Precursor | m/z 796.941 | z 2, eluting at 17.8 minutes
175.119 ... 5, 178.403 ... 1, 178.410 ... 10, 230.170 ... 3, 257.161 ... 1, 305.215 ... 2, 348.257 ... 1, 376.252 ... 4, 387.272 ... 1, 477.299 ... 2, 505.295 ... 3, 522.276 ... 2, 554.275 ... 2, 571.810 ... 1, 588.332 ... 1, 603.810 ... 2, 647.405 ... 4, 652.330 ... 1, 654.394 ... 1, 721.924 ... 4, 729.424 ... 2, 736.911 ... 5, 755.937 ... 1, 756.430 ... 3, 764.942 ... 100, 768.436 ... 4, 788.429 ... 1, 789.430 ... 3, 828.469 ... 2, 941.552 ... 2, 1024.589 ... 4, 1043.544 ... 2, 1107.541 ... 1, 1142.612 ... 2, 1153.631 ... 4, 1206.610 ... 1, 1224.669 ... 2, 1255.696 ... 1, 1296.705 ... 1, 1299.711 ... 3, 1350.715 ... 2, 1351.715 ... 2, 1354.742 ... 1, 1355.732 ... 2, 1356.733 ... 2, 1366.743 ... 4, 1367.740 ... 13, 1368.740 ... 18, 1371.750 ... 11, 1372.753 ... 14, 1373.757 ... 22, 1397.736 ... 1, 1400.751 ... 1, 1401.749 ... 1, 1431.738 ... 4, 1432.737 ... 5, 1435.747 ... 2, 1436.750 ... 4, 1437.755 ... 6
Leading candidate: [TMTpro]-AEM[Oxidation]INNNVIVR, 0.90
Modified residues: a TMTpro tag on the N-terminus and oxidation on M3; Molecular formula: C61[13C]7H118N18[15N]2O21S; Calculated monoisotopic mass: 1591.8677 Da; Intensity explained: 46%; Bond coverage: 7 of 10; Species: Homo sapiens; Precursor neutral mass: 1591.867 Da
Annotated peaks: y1+ 175.119, y2-NH3+ 257.161, whole tag 305.215, a1+ 348.257, b1+ 376.252, y3+ 387.272, a2+ 477.299, b2+ 505.295, b3-CH4SO+ 588.332, b3+ 652.330, parent-CH4SO++ 764.942, parent-NH3++ 788.429, y7+ 828.469, y8+ 941.552, y9-CH4SO+ 1024.589, b7-CH4SO+ 1043.544, b7+ 1107.541, b8-CH4SO+ 1142.612, y10-CH4SO+ 1153.631, b8+ 1206.610, b9-CH4SO+ 1255.696, b10-H2O+ 1400.751, b10-NH3+ 1401.749

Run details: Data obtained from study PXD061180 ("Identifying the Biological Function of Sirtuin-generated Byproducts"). The sample under study is from Homo sapiens. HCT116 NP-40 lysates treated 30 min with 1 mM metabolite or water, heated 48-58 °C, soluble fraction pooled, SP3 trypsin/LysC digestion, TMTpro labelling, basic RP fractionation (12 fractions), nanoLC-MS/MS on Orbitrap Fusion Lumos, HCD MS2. Sample conditions: strain: HCT116; material: cell lysate; extract: soluble fraction after 48-58 °C heat gradient; multiplexed treatments: water control, O-acetyl-ADP-ribose, ADP-ribose, nicotinamide, NAD, AMP (1 mM each). Cleaved with trypsin. The peptide ions were fragmented by HCD; the mass spectrometer was Orbitrap Fusion Lumos.